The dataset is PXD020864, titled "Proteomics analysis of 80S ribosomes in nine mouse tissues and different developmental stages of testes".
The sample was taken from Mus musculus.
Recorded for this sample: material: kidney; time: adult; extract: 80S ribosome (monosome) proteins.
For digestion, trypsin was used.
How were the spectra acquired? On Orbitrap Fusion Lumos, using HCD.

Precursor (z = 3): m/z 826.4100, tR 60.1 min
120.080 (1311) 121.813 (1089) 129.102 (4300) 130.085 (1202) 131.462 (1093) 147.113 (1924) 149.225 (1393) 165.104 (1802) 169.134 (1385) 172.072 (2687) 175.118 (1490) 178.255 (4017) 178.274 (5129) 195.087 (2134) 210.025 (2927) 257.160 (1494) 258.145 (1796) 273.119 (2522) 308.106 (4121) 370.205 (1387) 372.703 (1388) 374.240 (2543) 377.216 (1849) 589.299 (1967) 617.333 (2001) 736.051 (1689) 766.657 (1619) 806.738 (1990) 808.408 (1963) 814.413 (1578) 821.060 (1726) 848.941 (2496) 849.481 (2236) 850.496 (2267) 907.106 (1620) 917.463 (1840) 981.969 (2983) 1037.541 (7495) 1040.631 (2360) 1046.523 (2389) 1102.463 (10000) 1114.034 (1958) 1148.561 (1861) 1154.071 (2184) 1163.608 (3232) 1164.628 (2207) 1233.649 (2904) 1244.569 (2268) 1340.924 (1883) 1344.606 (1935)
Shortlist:
  (+43.01)-QTLEEHYGDKPVGMGGTFIVQK	35%
Observed mass: 2476.208 Da
Assignments:
imm F	120.080
y1-18	129.102
y1-17	130.085
y1	147.113
b1	172.072
y2-18	257.160
y2-17	258.145
b2	273.119
y3	374.240
y12(2+)	617.333
y16(2+)	848.941
y8	849.481
y17(2+)	917.463
y10	1037.541
y19(2+)	1046.523
y12	1233.649
b10	1244.569